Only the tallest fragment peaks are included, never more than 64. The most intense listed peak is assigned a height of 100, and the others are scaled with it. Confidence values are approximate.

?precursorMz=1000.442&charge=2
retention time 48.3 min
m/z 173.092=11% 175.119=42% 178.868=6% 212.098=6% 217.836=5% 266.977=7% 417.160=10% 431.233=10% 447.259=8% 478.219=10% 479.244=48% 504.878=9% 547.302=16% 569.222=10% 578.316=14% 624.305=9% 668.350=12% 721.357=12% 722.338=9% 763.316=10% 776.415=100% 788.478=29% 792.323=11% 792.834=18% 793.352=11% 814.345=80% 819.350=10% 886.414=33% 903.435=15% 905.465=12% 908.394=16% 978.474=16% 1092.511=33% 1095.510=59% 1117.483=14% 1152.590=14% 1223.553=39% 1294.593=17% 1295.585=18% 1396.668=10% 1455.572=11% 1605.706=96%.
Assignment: TAEDSTTAMNSDPTVGSSTK
Estimated confidence: probable
Formula: C78H130N22O37S
Calculated monoisotopic mass: 1998.8688 Da
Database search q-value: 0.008
Protein: RNA-binding protein 47 (Rbm47, Q66H68)
Protein positions: 2-21
Taxon: Rattus norvegicus
Precursor neutral mass: 1998.869 Da
Order not fixed by the main ion series: T1-A2, E3-D4, S5-T7, S11-D12, P13-T14, G16-K20
Peak annotations:
m/z 776.415: y8
m/z 479.244: y5
m/z 1223.553: y12
m/z 1092.511: y11
m/z 1295.585: y13 isotope
m/z 1294.593: y13
m/z 978.474: y10
m/z 578.316: y6
m/z 173.092: b2
m/z 417.160: b4

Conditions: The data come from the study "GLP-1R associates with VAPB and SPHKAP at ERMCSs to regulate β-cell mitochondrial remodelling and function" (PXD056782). Organism: Rattus norvegicus. Enzyme used for proteolysis: trypsin. MS instrument: Q Exactive | fragmentation: HCD.